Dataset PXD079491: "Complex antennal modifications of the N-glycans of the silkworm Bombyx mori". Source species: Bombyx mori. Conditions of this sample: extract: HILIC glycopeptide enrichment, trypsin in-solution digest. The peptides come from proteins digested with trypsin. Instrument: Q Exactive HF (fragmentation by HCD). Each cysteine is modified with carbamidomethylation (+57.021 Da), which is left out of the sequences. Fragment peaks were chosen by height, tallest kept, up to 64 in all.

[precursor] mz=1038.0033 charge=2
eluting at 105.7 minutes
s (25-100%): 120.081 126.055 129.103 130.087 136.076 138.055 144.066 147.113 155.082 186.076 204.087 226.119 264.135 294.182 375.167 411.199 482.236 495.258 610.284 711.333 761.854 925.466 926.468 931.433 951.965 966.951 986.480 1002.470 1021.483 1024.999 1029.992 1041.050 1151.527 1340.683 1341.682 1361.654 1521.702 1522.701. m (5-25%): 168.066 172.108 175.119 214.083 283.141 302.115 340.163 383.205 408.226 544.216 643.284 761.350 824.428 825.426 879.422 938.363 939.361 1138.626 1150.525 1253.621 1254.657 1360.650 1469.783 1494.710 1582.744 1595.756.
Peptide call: SSGSSSDKSDVITLTDSNFK [90%]
Elemental formula: C85H139N23O37 | Intensity explained: 21% | Backbone bonds with an ion: 7 of 19 | Residues whose order the peaks leave open: S1-I12, T13-L14
Peak annotations:
120.081	immonium F
129.103	y1-H2O
130.087	y1-NH3
147.113	y1
214.083	b3-H2O
294.182	y2
408.226	y3
495.258	y4
610.284	y5
711.333	y6
925.466	y8
1150.525	b12